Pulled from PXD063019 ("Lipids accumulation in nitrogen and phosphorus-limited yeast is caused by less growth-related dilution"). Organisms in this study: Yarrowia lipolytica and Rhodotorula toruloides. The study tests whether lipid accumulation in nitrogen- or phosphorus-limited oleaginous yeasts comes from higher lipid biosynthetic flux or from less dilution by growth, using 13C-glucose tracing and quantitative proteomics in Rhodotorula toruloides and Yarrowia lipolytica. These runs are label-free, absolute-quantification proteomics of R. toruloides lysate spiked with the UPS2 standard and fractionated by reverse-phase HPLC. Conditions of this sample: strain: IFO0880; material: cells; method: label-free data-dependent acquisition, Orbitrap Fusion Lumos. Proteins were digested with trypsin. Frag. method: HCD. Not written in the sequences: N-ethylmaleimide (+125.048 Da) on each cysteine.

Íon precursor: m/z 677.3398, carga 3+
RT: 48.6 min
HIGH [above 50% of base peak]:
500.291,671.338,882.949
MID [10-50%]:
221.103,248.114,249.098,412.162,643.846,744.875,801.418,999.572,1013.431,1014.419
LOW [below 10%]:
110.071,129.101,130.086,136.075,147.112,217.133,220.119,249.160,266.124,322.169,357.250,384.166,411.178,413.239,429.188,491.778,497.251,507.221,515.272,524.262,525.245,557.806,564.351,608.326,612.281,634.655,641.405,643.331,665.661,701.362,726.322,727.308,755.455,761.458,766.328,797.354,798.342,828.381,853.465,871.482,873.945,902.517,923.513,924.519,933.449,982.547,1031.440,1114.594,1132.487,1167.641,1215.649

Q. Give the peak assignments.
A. 147.112 = y1, 357.250 = y3, 641.405 = y5, 755.455 = y6, 902.517 = y7, 999.572 = y8, 500.291 = y8++, 1114.594 = y9, 557.806 = y9++, 1215.649 = y10, 608.326 = y10++, 643.846 = y11++, 701.362 = y12++, 744.875 = y13++, 801.418 = y14++, 882.949 = y15++, 634.655 = y16+++, 266.124 = b2, 429.188 = b3, 1031.440 = b9, 129.101 = y1-H2O, 130.086 = y1-NH3, 982.547 = y8-NH3, 491.778 = y8-NH3++, 873.945 = y15-H2O++, 248.114 = b2-H2O, 249.098 = b2-NH3, 411.178 = b3-H2O, 412.162 = b3-NH3, 524.262 = b4-H2O, 525.245 = b4-NH3, 612.281 = b5-NH3, 726.322 = b6-H2O, 727.308 = b6-NH3, 797.354 = b7-H2O, 798.342 = b7-NH3, 1013.431 = b9-H2O, 1014.419 = b9-NH3, 507.221 = b9-H2O++, 828.381 = b14-H2O++, 933.449 = b16-H2O++, 671.338 = parent-H2O+++, 515.272 = PFNR internal, 643.331 = PFNRQ internal, 110.071 = imm H, 136.075 = imm Y

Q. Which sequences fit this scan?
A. QHYLSDATDPFNRQPLK
Estimated probability: 0.99